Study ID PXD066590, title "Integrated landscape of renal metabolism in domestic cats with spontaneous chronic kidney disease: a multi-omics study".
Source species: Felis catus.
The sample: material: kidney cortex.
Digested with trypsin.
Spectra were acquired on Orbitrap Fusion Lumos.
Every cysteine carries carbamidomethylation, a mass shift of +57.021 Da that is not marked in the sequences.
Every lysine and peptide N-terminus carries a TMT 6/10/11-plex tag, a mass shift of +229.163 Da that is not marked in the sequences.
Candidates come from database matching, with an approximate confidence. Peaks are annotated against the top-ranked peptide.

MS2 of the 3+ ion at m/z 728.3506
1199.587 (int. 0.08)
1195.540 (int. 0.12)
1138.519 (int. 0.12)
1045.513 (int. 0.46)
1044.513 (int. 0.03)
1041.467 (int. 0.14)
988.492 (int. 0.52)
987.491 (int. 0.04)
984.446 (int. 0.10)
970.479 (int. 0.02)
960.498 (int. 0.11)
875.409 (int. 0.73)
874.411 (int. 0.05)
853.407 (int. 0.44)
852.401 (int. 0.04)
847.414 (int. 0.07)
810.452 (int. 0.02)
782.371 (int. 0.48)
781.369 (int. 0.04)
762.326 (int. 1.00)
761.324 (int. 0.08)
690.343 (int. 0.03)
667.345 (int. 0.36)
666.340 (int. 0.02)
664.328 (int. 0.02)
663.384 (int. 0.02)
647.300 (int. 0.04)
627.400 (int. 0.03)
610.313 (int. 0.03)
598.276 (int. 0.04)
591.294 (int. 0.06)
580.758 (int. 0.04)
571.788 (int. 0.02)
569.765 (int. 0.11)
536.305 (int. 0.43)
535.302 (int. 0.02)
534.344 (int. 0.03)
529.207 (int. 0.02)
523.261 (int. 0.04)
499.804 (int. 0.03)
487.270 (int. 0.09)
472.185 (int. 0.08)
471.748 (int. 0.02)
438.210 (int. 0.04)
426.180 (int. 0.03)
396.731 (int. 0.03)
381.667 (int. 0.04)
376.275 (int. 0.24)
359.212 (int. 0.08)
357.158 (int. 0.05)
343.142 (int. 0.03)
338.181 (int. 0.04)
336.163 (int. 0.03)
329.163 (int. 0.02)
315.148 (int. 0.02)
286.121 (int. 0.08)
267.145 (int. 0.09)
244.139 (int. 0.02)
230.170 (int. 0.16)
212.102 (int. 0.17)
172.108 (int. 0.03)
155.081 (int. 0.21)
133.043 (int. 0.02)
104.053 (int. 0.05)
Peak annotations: 376.275: y1 +K; 536.305: y2 +C; 667.345: y3 +M; 782.371: y4 +D; 853.407: y5 +A; 984.446: y6 +M; 1041.467: y7 +G; 1138.519: y8 +P; 569.765: y8 2+; 1195.540: y9 +G; 598.276: y9 2+; 359.212: b1 +E; 487.270: b2 +Q; 647.300: b3 +C; 762.326: b4 +D; 875.409: b5 +L; 988.492: b6 +L; 1045.513: b7 +G; 1199.587: b9 +PG; 970.479: b6-H2O; 847.414: a5; 960.498: a6; 155.081: internal-GP; 212.102: internal-GPG; 286.121: internal-PGM; 343.142: internal-GPGM; 357.158: internal-PGMA; 472.185: internal-PGMAD; 104.053: immonium M; 133.043: immonium C(cam); 230.170: tag ion
Proposed peptide: EQCDLLGPGMADMCK
Confidence in the match: firm, 99%
Modifications: only the fixed ones; Molecular formula: C84[13C]8H153N21[15N]2O29S4; Error: +0.1 ppm; Cleavages seen: 14 of 14; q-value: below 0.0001; Organism: Felis catus; Precursor neutral mass: 2182.030 Da; Residues whose order the peaks leave open: none